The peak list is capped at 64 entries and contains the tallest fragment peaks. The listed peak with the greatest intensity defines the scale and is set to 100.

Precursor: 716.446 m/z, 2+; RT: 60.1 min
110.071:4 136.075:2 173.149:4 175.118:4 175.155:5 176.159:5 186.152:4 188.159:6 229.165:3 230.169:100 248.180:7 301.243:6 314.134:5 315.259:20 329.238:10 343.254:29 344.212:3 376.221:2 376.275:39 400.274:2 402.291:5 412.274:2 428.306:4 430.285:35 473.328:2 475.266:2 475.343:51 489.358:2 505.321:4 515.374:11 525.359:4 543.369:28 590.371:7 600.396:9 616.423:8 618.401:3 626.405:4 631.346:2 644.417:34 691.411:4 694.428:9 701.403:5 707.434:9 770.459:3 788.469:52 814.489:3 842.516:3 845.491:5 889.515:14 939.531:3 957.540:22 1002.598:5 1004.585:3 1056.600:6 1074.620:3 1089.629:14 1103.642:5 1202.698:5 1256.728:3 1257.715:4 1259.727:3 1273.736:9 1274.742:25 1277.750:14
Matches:
- [TMT6plex]-LSLTPTDVK[TMT6plex] (almost certain, 99%)
Explained intensity: 72% | Bond coverage: 8 of 8 | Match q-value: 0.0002 | Protein match: Ataxin-2-like protein (Atxn2l, Q7TQH0)
Labelled peaks:
y1+: 376.275
y2+: 475.343
y3+: 590.371
y4+: 691.411
y5+: 788.469
y6+: 889.515
y7+: 1002.598
y8+: 1089.629
b1+: 343.254
b2+: 430.285
b3+: 543.369
b4+: 644.417
b6+: 842.516
b7+: 957.540
y5-H2O+: 770.459
b2-H2O+: 412.274
b3-H2O+: 525.359
b4-H2O+: 626.405
b7-H2O+: 939.531
a1+: 315.259
a2+: 402.291
a3+: 515.374
a4+: 616.423
p-H2O++: 707.434
int PTD: 314.134
whole tag: 230.169

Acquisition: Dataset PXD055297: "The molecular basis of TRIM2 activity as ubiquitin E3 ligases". The study covers Homo sapiens and Mus musculus. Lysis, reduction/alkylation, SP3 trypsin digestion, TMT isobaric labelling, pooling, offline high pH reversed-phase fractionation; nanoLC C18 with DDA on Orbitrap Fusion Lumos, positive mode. Experimental condition: method: TMT isobaric labelling, high pH reversed-phase fractionation, nanoLC-MS/MS DDA; fraction: fraction 3. Proteolysis: trypsin. The fragmentation method was HCD.